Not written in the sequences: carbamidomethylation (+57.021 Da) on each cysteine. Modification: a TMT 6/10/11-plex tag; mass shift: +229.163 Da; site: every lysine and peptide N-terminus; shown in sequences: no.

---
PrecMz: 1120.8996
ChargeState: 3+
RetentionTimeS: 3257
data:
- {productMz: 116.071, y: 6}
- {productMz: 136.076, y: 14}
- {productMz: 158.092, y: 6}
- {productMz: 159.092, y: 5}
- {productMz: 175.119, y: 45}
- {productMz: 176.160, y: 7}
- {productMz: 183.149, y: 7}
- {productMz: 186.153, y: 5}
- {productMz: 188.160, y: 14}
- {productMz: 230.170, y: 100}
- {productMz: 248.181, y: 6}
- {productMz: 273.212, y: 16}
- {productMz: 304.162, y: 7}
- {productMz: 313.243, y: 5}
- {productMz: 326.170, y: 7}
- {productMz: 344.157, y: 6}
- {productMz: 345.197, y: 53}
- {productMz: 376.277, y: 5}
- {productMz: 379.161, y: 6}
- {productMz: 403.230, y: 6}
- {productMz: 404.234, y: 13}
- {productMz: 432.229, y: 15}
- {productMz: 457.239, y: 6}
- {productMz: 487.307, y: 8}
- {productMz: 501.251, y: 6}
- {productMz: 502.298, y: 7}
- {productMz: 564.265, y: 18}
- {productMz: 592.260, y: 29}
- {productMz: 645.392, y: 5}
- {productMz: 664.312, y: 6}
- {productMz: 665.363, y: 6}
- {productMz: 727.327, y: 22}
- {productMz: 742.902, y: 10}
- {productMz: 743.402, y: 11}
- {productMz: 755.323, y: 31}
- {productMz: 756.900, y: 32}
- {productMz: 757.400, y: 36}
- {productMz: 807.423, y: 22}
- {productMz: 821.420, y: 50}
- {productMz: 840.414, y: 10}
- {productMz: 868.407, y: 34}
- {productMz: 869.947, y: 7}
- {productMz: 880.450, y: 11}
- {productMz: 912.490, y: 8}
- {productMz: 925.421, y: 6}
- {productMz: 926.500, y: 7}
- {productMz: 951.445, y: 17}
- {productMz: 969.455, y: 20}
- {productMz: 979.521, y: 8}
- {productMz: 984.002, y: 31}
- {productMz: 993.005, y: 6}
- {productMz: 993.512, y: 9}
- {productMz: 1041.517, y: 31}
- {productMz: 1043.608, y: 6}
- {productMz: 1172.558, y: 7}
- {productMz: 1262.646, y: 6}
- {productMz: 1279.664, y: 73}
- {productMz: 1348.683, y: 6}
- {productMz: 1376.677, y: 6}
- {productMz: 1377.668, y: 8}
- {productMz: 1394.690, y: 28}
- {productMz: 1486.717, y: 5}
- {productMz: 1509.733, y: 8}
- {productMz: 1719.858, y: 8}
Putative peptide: DSCYLTWKEPLDDGGSVVTNYVVER, 0.99
Chemical formula: C143[13C]8H232N34[15N]2O48S
Mass error: +0.6 ppm
Bonds covered: 18 of 24
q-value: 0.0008
Source protein: Titin (Ttn, A2ASS6)
Residues: 19113-19137
Organism: Mus musculus
Neutral mass: 3359.677 Da
Residues the ladder does not order: W7-K8, L11-D12, G14-V17, T19-N20
Identified fragments:
mz,ion
136.076,Y immonium
158.092,y1-NH3
159.092,W immonium
175.119,y1
230.170,cleaved tag
304.162,y2
326.170,PLD internal
345.197,b1
379.161,TNY internal
403.230,y3
404.234,a2
432.229,b2
487.307,KE internal
502.298,y4
564.265,a3
592.260,b3
645.392,TWK internal
665.363,y5
727.327,a4
755.323,b4
756.900,b8 2+
757.400,b8 2+ isotope
821.420,b9 2+
840.414,a5
868.407,b5
869.947,b10 2+
880.450,y7
951.445,b6-H2O
969.455,b6
979.521,y8
984.002,b12 2+
1041.517,b13 2+
1262.646,y12-NH3
1279.664,y12
1376.677,y13-H2O
1377.668,y13-NH3
1394.690,y13
1719.858,y16

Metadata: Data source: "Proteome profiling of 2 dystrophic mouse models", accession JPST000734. The biological material was derived from Mus musculus. Sample details: strain: C57BL/6 background; material: tibialis anterior muscle; health: mixed: healthy and Duchenne muscular dystrophy models; time: 80 weeks of age; multiplexed genotypes: wild type, mdx, mdx52 (3 mice each); fraction: IEF fraction 15. Digestion: trypsin. Fragmentation by HCD; spectra measured on Q Exactive.